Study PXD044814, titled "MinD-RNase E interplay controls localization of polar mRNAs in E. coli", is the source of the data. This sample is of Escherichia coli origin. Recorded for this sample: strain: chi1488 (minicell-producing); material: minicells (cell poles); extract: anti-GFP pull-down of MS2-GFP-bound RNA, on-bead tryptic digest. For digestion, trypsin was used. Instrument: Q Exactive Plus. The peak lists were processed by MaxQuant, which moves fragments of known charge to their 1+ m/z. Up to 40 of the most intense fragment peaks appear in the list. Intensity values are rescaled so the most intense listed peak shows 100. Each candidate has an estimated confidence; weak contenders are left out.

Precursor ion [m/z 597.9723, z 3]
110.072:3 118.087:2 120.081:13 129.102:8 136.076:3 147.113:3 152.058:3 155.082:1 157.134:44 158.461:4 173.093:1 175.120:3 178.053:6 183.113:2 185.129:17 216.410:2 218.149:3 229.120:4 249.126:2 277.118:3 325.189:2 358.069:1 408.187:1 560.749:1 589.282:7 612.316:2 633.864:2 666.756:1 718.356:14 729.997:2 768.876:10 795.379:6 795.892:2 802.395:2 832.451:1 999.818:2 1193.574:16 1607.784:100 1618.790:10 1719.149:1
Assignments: 147.113 y1+ +K, 218.149 y2+ +A, 612.316 y10++, 718.356 y12++ +PD, 768.876 y13++ +T, 1607.784 y14+ +A, 185.129 b2+ +AI, 129.102 y1-H2O+, 795.892 y14-NH3++, 157.134 a2+, 155.082 internal-AT-H2O, 173.093 internal-AT, 120.081 Imm-F
Proposed peptide: AIATPDRAAFDQW(+31.99)VAK
Conf.: 0.35
Lower-ranked matches: none in contention
Neutral mass: 1790.895 Da